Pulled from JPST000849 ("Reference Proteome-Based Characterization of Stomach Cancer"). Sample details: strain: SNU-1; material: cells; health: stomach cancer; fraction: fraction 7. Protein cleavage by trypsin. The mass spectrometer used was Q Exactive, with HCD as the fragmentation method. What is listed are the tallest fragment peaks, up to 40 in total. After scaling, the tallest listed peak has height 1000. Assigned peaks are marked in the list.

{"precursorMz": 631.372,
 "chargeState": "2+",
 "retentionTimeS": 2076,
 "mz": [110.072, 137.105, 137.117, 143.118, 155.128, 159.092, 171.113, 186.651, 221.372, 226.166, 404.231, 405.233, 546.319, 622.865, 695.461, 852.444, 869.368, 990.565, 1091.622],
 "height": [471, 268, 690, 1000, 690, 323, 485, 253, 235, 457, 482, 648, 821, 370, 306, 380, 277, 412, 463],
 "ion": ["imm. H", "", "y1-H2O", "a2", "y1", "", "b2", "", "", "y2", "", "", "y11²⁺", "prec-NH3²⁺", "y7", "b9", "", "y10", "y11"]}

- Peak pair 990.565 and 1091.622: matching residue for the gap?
  Gap: 101.057 | Match: threonine (T) | Residue mass: 101.048

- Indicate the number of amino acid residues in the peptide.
  Its length is 13 residues.

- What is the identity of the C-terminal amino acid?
  It is lysine (K).

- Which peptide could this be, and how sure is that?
  AVTGTHTLALAAK(+8.01) (confidence 99%)

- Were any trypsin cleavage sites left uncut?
  No missed cleavages.

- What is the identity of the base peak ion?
  m/z 143.118 is identified as a2, representing the first 2 residues (AV), charge 1+, minus CO.

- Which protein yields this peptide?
  Translation initiation factor eIF2B subunit beta (EIF2B2, P49770), residues 247 to 259.

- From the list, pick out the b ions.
  b2 and b9.